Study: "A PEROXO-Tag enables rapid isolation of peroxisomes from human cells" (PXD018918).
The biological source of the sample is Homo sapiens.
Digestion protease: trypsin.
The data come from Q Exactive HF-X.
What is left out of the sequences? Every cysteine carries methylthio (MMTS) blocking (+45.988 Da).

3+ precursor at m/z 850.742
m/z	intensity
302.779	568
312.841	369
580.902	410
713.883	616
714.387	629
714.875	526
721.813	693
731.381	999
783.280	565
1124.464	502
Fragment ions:
  731.381 y7
  713.883 y14^2
  783.280 b6
  1124.464 b9 +PML
  714.387 y14^2 isotope
Possible identities: {"VYCENQPMLPIGLSDIPGEAMVK": "60%", "anything else": "40%"}
Observed mass: 2549.204 Da